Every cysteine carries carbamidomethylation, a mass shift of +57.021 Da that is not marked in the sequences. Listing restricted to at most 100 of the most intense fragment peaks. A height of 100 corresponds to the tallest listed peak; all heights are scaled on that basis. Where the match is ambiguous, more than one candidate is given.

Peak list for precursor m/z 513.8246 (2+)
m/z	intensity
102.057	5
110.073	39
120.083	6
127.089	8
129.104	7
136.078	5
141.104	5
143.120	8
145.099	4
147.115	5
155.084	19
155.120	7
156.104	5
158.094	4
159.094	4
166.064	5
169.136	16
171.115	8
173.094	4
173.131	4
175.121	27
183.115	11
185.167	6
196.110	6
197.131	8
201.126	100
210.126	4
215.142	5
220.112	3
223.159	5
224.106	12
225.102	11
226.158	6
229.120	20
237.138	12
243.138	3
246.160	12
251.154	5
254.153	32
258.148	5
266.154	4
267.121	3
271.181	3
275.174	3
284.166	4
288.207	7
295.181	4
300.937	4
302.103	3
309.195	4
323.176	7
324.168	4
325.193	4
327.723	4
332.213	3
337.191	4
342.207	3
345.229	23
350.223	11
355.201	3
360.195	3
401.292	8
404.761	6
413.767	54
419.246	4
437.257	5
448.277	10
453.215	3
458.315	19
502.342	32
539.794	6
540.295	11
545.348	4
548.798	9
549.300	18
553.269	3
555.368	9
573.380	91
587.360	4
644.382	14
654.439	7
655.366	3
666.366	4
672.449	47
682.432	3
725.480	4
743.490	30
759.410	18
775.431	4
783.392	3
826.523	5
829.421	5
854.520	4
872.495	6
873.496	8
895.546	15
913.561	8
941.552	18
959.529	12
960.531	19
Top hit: LST(-h2o)AVATILR 90%
Mods: dehydration on T3 | Formula: C46H83N13O13 | Calculated mass: 1025.6233 Da | Mass error: +11.0 ppm | Backbone bonds with an ion: 9 of 9 | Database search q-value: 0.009 | Protein: Large ribosomal subunit protein uL13 (rplM, A0A2R7ZU51) | Position in protein: 29-38 | Measured neutral mass: 1025.635 Da | Order not fixed by the main ion series: none
What each peak is: 127.089 internal T(-h2o)A-CO | 143.120 internal AV-CO | 145.099 internal AT-CO | 155.084 internal T(-h2o)A | 158.094 y1-NH3+ | 171.115 internal AV | 173.094 internal AT | 173.131 a2+ | 175.121 y1+ | 183.115 b2-H2O+ | 197.131 internal TI-H2O | 201.126 b2+ | 215.142 internal TI | 254.153 internal T(-h2o)AV | 266.154 b3-H2O+ | 271.181 y2-NH3+ | 284.166 b3+ | 288.207 y2+ | 325.193 internal T(-h2o)AVA | 327.723 y6-H2O++ | 337.191 b4-H2O+ | 355.201 b4+ | 401.292 y3+ | 404.761 y8-H2O++ | 413.767 y8++ | 448.277 y9-H2O++ | 502.342 y4+ | 555.368 y5-H2O+ | 573.380 y5+ | 654.439 y6-H2O+ | 672.449 y6+ | 725.480 y7-H2O+ | 743.490 y7+ | 826.523 y8+ | 895.546 y9-H2O+ | 913.561 y9+

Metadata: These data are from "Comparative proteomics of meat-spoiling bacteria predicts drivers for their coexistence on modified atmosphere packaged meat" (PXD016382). Sample details: material: bacterial cells; medium: meat simulation medium; time: exponential growth phase. Enzyme: trypsin. Instrument: Q Exactive HF-X, HCD.